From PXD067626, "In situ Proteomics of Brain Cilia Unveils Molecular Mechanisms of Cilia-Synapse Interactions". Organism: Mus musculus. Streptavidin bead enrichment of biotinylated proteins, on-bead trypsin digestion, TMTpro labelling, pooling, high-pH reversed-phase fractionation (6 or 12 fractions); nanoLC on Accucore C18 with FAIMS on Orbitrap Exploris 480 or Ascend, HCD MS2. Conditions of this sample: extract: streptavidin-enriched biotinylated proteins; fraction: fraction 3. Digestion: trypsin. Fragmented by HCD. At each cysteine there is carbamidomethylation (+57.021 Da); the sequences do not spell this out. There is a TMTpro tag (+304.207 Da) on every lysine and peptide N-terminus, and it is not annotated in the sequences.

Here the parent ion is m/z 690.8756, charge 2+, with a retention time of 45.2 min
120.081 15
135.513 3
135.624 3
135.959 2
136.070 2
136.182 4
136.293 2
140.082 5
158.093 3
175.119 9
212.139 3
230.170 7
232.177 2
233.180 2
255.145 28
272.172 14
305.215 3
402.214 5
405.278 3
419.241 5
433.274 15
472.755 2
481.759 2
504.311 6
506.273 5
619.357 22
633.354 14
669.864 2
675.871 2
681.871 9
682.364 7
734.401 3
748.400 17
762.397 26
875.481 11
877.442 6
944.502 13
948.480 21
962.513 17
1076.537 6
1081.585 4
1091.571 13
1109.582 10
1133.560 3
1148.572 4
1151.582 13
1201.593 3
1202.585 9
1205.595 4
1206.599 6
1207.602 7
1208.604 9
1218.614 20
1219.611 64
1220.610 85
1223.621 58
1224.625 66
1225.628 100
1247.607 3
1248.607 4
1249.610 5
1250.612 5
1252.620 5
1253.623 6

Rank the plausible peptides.
QAEELSFPR
Reliability: near certain, 99%

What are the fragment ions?
175.119 (y1); 272.172 (y2); 419.241 (y3); 506.273 (y4); 619.357 (y5); 748.400 (y6); 877.442 (y7); 948.480 (y8); 433.274 (b1); 504.311 (b2); 633.354 (b3); 762.397 (b4); 875.481 (b5); 962.513 (b6); 1109.582 (b7); 158.093 (y1-NH3); 255.145 (y2-NH3); 402.214 (y3-NH3); 944.502 (b6-H2O); 1091.571 (b7-H2O); 405.278 (a1); 734.401 (a4); 1081.585 (a7); 681.871 (precursor-H2O++); 682.364 (precursor-NH3++); 120.081 (imm(F)); 305.215 (cleaved tag)

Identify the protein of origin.
Pyruvate carboxylase, mitochondrial (Pc, Q05920), residues 934 to 942; number of other genes with the same peptide: 1.

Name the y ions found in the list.
y1, y2, y3, y4, y5, y6, y7 and y8.